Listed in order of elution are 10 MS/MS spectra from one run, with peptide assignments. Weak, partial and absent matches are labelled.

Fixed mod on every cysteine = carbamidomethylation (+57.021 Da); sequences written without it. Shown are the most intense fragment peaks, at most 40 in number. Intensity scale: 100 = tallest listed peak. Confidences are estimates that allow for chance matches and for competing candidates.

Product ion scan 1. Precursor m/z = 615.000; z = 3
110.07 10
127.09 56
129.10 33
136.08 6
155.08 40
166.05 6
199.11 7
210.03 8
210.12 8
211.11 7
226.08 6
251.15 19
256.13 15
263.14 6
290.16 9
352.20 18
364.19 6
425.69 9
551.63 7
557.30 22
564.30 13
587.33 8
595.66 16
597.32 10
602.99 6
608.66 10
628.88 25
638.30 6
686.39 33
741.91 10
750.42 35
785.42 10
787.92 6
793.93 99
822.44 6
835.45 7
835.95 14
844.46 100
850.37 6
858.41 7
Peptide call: GPTSQDTIRNQVRKEL picked at isotope +1
Estimated probability: 90%
Monoisotopic mass: 1840.9755 Da
Taxon: Homo sapiens
Fragment assignments: 127.09: a2, 155.08: b2, 199.11: internal PT, 256.13: b3, 595.66: y15³⁺, 608.66: precursor-H2O³⁺, 628.88: y10²⁺, 686.39: y11²⁺, 741.91: y12-NH3²⁺, 750.42: y12²⁺, 785.42: y13-NH3²⁺, 793.93: y13²⁺, 835.45: y14-H2O²⁺, 835.95: y14-NH3²⁺, 844.46: y14²⁺

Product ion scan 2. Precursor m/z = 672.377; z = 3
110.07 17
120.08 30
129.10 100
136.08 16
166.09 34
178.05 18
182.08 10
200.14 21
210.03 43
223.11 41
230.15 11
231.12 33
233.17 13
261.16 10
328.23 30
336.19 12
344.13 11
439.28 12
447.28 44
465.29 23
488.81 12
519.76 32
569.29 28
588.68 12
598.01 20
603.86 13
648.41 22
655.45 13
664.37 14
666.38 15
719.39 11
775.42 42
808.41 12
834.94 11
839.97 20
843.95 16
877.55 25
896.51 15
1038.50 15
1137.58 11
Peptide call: KAKHPMDTEVTKAKIIGF picked at isotope +1
Estimated probability: 99%
Monoisotopic mass: 2013.1081 Da
Taxon: Homo sapiens
Fragment assignments: 110.07: imm. H, 120.08: imm. F, 166.09: y1, 200.14: b2, 223.11: y2, 230.15: internal TK, 328.23: b3, 336.19: y3, 344.13: internal PMD, 439.28: y8²⁺, 447.28: b4-H2O, 465.29: b4, 488.81: y9²⁺, 519.76: b9²⁺, 569.29: b10²⁺, 603.86: y11²⁺, 648.41: y6, 719.39: b13²⁺, 775.42: y14²⁺, 808.41: b7, 834.94: y15-H2O²⁺, 839.97: b15²⁺, 843.95: y15²⁺, 877.55: y8, 896.51: b16²⁺, 1038.50: b9, 1137.58: b10

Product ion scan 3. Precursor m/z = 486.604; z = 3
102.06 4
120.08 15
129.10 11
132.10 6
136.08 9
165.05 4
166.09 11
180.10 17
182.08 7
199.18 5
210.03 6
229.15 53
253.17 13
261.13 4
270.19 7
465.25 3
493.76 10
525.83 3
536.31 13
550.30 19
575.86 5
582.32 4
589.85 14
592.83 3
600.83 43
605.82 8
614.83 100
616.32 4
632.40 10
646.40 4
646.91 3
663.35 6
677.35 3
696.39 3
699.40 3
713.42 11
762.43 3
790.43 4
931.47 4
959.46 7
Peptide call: LRPGGYERGLEPL picked at isotope +1
Estimated probability: 99%
Monoisotopic mass: 1455.7834 Da
Taxon: Homo sapiens
Fragment assignments: 102.06: imm. E, 132.10: y1, 136.08: imm. Y, 229.15: y2, 253.17: b2-NH3, 270.19: b2, 465.25: b8²⁺, 493.76: b9²⁺, 550.30: b10²⁺, 605.82: b11-H2O²⁺, 614.83: b11²⁺, 663.35: b12²⁺

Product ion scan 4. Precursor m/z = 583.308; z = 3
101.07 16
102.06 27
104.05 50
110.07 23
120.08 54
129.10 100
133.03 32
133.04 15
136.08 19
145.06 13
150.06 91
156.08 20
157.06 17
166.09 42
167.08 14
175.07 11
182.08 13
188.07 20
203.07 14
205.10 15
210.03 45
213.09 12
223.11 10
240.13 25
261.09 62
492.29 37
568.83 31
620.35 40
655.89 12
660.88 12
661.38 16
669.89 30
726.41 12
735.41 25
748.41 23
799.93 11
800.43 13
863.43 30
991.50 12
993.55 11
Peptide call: EKQLKKLQQDVMEM
Estimated probability: 90%
Monoisotopic mass: 1746.9008 Da
Taxon: Homo sapiens
Fragment assignments: 101.07: imm. Q, 102.06: a1, 104.05: imm. M, 150.06: y1, 240.13: b2-H2O, 261.09: y2-H2O, 620.35: b10²⁺, 660.88: b11-H2O²⁺, 661.38: b11-NH3²⁺, 669.89: b11²⁺, 726.41: b12-H2O²⁺, 735.41: b12²⁺, 799.93: b13²⁺, 800.43: b13²⁺ M+1

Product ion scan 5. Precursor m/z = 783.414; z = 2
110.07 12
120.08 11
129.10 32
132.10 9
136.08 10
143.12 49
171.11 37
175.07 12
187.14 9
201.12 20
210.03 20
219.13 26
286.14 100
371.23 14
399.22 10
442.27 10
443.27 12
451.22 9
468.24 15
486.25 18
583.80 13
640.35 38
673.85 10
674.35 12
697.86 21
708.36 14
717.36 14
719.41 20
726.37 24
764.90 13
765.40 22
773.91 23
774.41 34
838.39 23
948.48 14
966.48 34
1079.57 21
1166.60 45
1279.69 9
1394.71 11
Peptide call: GLDLSIKRDSSSSSL picked at isotope +1
Estimated probability: 99%
Monoisotopic mass: 1563.8104 Da
Taxon: Homo sapiens
Fragment assignments: 132.10: y1, 143.12: a2, 171.11: b2, 175.07: internal SS, 201.12: y2-H2O, 219.13: y2, 286.14: b3, 371.23: a4, 399.22: b4, 442.27: b8²⁺, 468.24: b5-H2O, 486.25: b5, 583.80: y11²⁺, 640.35: y12²⁺, 673.85: b13²⁺, 674.35: b13²⁺ M+1, 697.86: y13²⁺, 708.36: b14-H2O²⁺, 717.36: b14²⁺, 773.91: precursor-H2O²⁺, 774.41: precursor-H2O²⁺ M+1, 838.39: y8, 948.48: y9-H2O, 966.48: y9, 1079.57: y10, 1166.60: y11, 1279.69: y12, 1394.71: y13

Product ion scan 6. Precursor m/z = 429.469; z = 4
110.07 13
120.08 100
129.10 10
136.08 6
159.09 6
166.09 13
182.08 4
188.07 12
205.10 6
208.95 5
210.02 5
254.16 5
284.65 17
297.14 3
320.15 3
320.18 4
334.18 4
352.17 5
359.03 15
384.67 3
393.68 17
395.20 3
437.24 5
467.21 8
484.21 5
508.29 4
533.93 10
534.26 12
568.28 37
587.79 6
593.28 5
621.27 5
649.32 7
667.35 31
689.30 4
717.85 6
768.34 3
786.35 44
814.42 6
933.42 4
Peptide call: LPRQADVFPDRDHF picked at isotope +2
Estimated probability: 90%
Monoisotopic mass: 1711.8431 Da
Taxon: Homo sapiens
Fragment assignments: 110.07: imm. H, 120.08: imm. F, 166.09: y1, 254.16: internal PR, 384.67: y6-H2O²⁺, 393.68: y6²⁺, 467.21: y7²⁺, 484.21: internal PDRD, 533.93: y13³⁺, 534.26: y13³⁺ M+1, 568.28: internal PRQAD, 621.27: internal PDRDH, 667.35: internal PRQADV, 689.30: y5, 768.34: y6-H2O, 786.35: y6, 933.42: y7

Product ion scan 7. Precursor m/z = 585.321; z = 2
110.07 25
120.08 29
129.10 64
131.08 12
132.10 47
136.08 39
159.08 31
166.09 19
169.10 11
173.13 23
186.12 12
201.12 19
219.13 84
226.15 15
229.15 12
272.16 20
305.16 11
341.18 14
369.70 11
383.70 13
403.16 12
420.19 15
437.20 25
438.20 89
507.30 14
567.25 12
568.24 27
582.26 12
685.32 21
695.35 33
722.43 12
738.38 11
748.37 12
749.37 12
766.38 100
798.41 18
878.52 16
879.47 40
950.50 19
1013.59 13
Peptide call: SVSHGNLAIASL picked at isotope +1
Estimated probability: 99%
Monoisotopic mass: 1167.6248 Da
Taxon: Homo sapiens
Fragment assignments: 110.07: imm. H, 131.08: internal AS-CO, 132.10: y1, 159.08: internal AS, 169.10: b2-H2O, 201.12: y2-H2O, 219.13: y2, 272.16: y3-H2O, 383.70: b8²⁺, 582.26: b6, 695.35: b7, 748.37: b8-H2O, 749.37: b8-NH3, 766.38: b8, 879.47: b9, 950.50: b10

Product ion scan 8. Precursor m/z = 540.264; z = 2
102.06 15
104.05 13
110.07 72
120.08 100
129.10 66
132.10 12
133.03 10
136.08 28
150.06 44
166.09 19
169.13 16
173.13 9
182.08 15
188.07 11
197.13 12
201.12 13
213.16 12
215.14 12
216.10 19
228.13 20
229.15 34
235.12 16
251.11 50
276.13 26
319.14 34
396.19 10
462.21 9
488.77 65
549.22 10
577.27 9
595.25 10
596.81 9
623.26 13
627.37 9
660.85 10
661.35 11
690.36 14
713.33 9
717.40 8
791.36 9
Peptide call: TNLQMAAVTM
Estimated probability: 70%
Fragment assignments: 104.05: imm. M, 150.06: y1, 216.10: b2, 251.11: y2, 713.33: b7-NH3

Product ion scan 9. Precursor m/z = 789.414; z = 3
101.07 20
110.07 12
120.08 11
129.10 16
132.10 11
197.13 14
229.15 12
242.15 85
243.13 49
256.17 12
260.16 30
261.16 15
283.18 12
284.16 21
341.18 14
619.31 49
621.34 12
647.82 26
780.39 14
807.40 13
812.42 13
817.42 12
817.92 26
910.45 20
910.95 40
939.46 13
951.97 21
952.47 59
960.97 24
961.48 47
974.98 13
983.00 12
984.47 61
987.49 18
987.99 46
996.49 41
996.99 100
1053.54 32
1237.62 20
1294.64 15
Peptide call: LLEHQADINVRTQDGETALQL picked at isotope +2
Estimated probability: 90%
Monoisotopic mass: 2363.2081 Da
Taxon: Homo sapiens
Fragment assignments: 101.07: imm. Q, 110.07: imm. H, 132.10: y1, 242.15: y2-H2O, 243.13: y2-NH3, 260.16: y2, 621.34: b5, 807.40: b7, 817.42: b14²⁺, 817.92: b14²⁺ M+1, 910.45: b16²⁺, 910.95: b16²⁺ M+1, 951.97: b17-H2O²⁺, 952.47: b17-H2O²⁺ M+1, 960.97: b17²⁺, 961.48: b17²⁺ M+1, 987.49: b18-H2O²⁺, 987.99: b18-H2O²⁺ M+1, 996.49: b18²⁺, 996.99: b18²⁺ M+1

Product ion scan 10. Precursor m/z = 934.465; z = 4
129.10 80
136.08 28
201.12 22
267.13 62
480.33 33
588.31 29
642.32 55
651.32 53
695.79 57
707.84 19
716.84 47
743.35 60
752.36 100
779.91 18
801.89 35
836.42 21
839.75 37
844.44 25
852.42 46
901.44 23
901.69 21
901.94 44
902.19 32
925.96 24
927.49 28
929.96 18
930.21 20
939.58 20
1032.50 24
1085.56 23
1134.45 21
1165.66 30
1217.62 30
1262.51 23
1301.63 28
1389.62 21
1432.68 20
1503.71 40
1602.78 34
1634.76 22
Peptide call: AKGLSDVKMATDPENIIKEMPVCRQTGNTCKEL picked at isotope +1
Estimated probability: 55%
Other contenders: AKGLSDVKMATDPEN[Deamidated]IIKEMPVCRQTGNTCKEL (prob. 5%)
Fragment assignments (best match): 839.75: y21³⁺, 929.96: precursor-NH3⁴⁺, 930.21: precursor-NH3⁴⁺ M+1, 1032.50: y17²⁺, 1085.56: b11-NH3, 1217.62: b12

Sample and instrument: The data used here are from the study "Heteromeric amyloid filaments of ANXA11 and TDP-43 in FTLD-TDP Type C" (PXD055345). Sample: Homo sapiens. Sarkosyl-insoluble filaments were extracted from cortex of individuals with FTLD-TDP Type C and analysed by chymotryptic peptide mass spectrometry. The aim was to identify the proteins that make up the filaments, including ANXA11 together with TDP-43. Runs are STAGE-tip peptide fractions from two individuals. Experimental condition: material: prefrontal cortex, sarkosyl-insoluble filament extract; clinical group: FTLD-TDP type C; extract: sarkosyl-insoluble, chymotrypsin digest; fraction: 3. Digestion enzyme: chymotrypsin. Spectra were acquired by HCD fragmentation; the instrument was Q Exactive Plus.